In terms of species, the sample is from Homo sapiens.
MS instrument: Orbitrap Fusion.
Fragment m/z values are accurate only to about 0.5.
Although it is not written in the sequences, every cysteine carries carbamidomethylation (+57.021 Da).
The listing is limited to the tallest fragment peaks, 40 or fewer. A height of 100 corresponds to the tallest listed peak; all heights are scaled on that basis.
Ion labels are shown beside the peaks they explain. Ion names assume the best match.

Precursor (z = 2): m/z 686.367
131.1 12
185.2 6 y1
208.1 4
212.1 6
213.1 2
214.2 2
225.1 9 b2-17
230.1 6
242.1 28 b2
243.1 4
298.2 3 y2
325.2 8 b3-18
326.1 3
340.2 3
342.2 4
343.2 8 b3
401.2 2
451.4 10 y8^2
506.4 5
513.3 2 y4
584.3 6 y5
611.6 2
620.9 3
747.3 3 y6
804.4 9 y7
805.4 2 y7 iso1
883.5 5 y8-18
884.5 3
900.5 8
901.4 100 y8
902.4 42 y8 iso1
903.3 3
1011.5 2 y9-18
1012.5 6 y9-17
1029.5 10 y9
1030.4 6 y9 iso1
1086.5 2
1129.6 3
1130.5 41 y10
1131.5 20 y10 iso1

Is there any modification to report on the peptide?
Yes, the following: a heavy SILAC label on R12.

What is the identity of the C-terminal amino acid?
Arginine, i.e. R.

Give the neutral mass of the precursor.
Taking the proton mass 1.00728 off the m/z and then multiplying by 2 gives 1370.719 Da.

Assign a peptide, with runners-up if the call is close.
IQTQPGYANTLR(+10.01), secure

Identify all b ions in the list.
b2 and b3.

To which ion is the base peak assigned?
At m/z 901.4 the ion is y8, which denotes the last 8 residues (PGYANTLR), charge 1+.

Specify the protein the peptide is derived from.
Solute carrier family 25 member 3 (SLC25A3, Q00325), residues 190 to 201.